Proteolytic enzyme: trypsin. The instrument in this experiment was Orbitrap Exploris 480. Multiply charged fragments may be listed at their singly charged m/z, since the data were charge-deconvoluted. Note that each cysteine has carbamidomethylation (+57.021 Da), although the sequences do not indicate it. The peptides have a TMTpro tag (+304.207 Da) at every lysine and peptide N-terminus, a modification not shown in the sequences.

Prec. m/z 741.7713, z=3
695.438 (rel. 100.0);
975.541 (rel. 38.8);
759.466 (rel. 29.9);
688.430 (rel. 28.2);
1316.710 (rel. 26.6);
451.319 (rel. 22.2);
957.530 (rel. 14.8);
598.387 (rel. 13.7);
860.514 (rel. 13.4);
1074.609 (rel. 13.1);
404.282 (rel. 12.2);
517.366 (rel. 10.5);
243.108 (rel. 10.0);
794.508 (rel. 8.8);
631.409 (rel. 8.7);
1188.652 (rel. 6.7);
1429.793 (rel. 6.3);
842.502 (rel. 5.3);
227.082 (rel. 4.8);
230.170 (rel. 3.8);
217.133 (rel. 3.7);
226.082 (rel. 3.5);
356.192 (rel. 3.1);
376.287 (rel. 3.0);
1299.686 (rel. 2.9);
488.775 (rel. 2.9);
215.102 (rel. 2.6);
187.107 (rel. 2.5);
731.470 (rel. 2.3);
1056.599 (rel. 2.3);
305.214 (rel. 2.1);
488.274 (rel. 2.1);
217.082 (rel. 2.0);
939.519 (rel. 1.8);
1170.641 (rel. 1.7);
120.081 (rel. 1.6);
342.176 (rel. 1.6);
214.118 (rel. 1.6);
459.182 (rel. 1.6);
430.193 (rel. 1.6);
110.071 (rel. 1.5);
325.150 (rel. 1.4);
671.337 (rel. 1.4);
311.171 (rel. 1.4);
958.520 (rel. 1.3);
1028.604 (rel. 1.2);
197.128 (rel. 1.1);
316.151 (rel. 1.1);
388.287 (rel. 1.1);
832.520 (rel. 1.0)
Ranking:
- VINGATDVNQLVPFK	0.99
Monoisotopic mass: 2222.2920 Da
Precursor error: +0.0 ppm
Matched intensity: 93%
Bond coverage: 14 of 14
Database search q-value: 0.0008
Residues the ladder does not order: none
Marked peaks:
120.081	imm(F)
187.107	internal DV-28
197.128	internal VP
214.118	internal VN
215.102	internal DV
217.082	internal TD
243.108	internal NQ
305.214	cleaved tag
316.151	internal TDV
342.176	internal VNQ
356.192	internal NQL
376.287	a1
404.282	b1
430.193	internal TDVN
451.319	y1
517.366	b2
598.387	y2
631.409	b3
688.430	b4
695.438	y3
731.470	a5
759.466	b5
794.508	y4
832.520	a6
842.502	b6-18
860.514	b6
957.530	b7-18
958.520	b7-17
975.541	b7
1056.599	b8-18
1074.609	b8
1170.641	b9-18
1188.652	b9
1299.686	b10-17
1316.710	b10
1429.793	b11